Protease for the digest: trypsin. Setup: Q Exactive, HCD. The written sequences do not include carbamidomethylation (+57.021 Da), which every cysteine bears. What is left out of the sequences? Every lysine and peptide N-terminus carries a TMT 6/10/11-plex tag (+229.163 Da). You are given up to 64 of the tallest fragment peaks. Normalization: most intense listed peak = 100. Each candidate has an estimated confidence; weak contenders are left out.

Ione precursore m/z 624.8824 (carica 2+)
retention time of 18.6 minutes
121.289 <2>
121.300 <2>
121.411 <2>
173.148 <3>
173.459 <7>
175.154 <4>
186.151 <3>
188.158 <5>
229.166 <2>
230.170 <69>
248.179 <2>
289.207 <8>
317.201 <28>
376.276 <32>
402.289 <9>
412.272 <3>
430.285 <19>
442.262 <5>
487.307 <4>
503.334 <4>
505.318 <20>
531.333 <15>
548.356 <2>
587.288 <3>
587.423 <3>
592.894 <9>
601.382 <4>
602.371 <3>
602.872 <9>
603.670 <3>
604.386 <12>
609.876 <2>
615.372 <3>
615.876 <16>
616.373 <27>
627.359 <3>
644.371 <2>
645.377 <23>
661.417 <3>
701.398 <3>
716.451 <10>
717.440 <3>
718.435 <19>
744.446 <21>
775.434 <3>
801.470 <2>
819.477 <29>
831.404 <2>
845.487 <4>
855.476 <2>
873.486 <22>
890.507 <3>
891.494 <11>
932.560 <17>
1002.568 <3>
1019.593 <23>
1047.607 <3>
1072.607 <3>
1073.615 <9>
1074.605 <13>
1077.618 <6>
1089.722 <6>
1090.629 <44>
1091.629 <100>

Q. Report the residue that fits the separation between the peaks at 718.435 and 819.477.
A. For a gap of 101.042, the match is threonine (T), with residue mass 101.048.

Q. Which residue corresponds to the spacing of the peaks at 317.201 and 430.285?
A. The interval measures 113.084 and matches leucine or isoleucine (L/I), residue mass 113.084.

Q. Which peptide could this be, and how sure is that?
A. {"SLTNVEK": 0.99}

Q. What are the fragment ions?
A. tag ion at 230.170 | a1 at 289.207 | b1 at 317.201 | y1 at 376.276 | a2 at 402.289 | b2-H2O at 412.272 | b2 at 430.285 | y2-H2O at 487.307 | a3 at 503.334 | y2 at 505.318 | b3 at 531.333 | y3 at 604.386 | precursor-H2O(2+) at 615.876 | precursor-NH3(2+) at 616.373 | b4 at 645.377 | y4-NH3 at 701.398 | a5 at 716.451 | y4 at 718.435 | b5 at 744.446 | y5-H2O at 801.470 | y5 at 819.477 | a6 at 845.487 | b6-H2O at 855.476 | b6 at 873.486 | y6 at 932.560

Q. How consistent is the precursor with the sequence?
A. Theoretical m/z 624.8818; mass error +0.9 ppm.

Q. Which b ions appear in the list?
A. b1, b2, b3, b4, b5 and b6.